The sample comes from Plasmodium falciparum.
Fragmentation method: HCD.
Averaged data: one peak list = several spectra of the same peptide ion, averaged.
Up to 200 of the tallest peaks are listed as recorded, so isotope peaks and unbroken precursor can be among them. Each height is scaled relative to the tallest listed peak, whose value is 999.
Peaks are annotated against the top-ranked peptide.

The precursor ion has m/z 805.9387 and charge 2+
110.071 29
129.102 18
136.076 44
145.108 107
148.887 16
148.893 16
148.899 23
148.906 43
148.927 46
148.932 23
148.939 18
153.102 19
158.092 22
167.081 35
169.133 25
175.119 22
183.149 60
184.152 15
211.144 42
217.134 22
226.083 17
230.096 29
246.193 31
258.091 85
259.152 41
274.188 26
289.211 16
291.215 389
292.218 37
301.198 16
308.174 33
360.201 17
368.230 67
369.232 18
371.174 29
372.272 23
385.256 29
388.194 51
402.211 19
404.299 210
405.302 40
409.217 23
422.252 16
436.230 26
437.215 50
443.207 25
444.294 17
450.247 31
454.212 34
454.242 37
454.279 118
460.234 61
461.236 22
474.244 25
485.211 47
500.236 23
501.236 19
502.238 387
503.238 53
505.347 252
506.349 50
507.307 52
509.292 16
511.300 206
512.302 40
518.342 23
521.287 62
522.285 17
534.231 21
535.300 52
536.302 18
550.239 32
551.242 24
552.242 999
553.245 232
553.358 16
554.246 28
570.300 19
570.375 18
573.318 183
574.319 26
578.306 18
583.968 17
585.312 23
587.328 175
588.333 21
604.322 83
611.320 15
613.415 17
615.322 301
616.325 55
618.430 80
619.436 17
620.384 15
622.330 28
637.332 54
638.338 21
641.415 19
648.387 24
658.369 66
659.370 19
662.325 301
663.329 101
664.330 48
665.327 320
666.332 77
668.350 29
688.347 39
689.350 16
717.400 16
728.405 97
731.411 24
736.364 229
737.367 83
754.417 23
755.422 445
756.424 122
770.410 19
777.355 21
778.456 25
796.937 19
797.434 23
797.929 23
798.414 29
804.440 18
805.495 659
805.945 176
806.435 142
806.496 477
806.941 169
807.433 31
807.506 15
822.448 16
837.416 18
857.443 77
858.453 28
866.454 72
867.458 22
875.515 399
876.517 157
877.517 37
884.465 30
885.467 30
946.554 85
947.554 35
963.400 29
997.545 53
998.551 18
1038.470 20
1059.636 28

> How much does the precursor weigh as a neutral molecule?
By the relation M = (m/z − 1.00728) × 2, M is 1609.863 Da.

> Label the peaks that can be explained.
136.076	imm(Y)
145.108	intact tag
230.096	int PC[Carbamidomethyl]-CO
258.091	int PC[Carbamidomethyl]
274.188	y1-NH3
291.215	y1
292.218	y1 iso1
308.174	b1
371.174	int PC[Carbamidomethyl]I
404.299	y2
405.302	y2 iso1
409.217	a2
437.215	b2
505.347	y3
506.349	y3 iso1
534.231	b3-H2O
552.242	b3
553.245	b3 iso1
554.246	b3 iso2
585.312	int PC[Carbamidomethyl]ITL
618.430	y4
619.436	y4 iso1
637.332	a4
638.338	a4 iso1
665.327	b4
666.332	b4 iso1
736.364	b5
737.367	b5 iso1
778.456	y5
796.937	p-H2O^2
797.434	p-H2O^2 iso1
797.929	p-H2O^2 iso2
805.945	p^2
806.435	p^2 iso1
806.941	p^2 iso2
807.433	p^2 iso3
875.515	y6
876.517	y6 iso1
877.517	y6 iso2
946.554	y7
947.554	y7 iso1
1059.636	y8

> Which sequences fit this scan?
{"[iTRAQ4plex]-YEDLAPC[Carbamidomethyl]ITLK[iTRAQ4plex]": "confident, 99%"}

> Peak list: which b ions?
b1, b2, b3, b4 and b5.

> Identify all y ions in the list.
y1, y2, y3, y4, y5, y6, y7 and y8.

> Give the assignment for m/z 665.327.
The annotation at m/z 665.327 is b4, which stands for the first 4 residues (YEDL), charge 1+.